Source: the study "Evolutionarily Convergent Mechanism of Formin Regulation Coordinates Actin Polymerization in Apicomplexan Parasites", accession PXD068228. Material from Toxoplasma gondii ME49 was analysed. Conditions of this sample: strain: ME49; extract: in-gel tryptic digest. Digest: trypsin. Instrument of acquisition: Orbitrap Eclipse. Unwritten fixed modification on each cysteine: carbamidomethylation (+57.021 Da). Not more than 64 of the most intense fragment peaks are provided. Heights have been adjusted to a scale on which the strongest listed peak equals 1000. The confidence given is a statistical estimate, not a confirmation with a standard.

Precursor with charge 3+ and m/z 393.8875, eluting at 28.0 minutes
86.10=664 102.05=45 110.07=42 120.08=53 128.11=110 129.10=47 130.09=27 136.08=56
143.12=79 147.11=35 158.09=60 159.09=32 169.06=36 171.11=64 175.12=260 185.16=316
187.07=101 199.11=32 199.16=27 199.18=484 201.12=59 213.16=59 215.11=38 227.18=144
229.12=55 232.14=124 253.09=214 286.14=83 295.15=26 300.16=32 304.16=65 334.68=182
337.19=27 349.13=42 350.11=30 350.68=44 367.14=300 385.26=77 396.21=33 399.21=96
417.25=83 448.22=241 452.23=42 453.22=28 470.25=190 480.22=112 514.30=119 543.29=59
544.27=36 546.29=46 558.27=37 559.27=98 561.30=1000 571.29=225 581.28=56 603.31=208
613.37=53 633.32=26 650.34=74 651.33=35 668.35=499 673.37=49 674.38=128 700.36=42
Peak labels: 175.12 = y1, 399.21 = y3, 470.25 = y4, 571.29 = y5, 668.35 = y6, 334.68 = y6++, 213.16 = b2, 158.09 = y1-NH3, 295.15 = y2-NH3, 453.22 = y4-NH3, 650.34 = y6-H2O, 185.16 = a2, 286.14 = internal VEG, 300.16 = internal EGL, 86.10 = imm L/I, 102.05 = imm E, 110.07 = imm H
Proposed peptide: LVEGLPTASHR
Confidence: 99%
Intensity explained: 37%; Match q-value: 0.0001; Protein's organism: Toxoplasma gondii; Stretches of unproven order: L1-V2, E3-L5, S9-H10